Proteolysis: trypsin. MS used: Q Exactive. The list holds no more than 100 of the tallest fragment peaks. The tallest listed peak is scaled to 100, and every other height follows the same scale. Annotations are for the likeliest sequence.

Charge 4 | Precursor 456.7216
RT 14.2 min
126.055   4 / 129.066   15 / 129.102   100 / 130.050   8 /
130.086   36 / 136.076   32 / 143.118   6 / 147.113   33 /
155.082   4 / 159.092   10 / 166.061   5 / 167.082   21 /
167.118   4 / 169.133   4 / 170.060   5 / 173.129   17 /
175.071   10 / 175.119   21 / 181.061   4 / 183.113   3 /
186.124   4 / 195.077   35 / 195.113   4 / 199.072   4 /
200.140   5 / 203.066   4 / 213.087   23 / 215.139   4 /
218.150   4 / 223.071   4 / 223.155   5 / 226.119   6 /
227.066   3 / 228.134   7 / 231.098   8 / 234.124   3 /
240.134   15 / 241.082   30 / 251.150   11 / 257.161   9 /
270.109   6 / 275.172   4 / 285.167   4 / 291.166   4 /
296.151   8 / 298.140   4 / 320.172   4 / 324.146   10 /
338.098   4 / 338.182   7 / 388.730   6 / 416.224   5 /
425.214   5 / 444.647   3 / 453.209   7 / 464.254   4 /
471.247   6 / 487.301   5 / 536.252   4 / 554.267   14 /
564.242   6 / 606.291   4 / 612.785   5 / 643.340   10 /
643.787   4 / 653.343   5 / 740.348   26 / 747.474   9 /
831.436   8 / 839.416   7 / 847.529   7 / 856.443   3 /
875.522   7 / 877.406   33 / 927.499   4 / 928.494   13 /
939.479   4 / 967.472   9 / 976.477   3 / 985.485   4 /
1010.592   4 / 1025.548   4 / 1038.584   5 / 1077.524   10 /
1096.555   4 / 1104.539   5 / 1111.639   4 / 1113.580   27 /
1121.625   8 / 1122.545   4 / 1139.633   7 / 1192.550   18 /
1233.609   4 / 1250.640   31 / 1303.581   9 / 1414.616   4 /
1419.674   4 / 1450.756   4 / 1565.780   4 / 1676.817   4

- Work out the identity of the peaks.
  147.11 is y1 +K, 275.17 is y2 +Q, 643.34 is y6, 927.50 is y8 +QR, 464.25 is y8++, 1113.58 is y9 +W, 1250.64 is y10 +H, 1450.76 is y12 +SL, 1565.78 is y13 +D, 129.10 is y1-H2O, 130.09 is y1-NH3, 257.16 is y2-H2O, 1096.56 is y9-NH3, 1233.61 is y10-NH3, 1676.82 is y14-H2O, 241.08 is b2-H2O, 231.10 is a2, 270.11 is internal PGD, 320.17 is internal SLH-H2O, 338.18 is internal SLH, 453.21 is internal DSLH, 471.25 is internal WQR, 159.09 is W immonium

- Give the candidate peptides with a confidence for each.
  EEDSLHWQRPGDVQK 0.99

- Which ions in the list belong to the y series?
  y1, y2, y6, y8, y9, y10, y12 and y13.

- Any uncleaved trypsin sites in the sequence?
  Zero missed sites.

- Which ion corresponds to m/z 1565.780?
  m/z 1565.780 is due to y13, that is, the last 13 residues (DSLHWQRPGDVQK), charge 1+.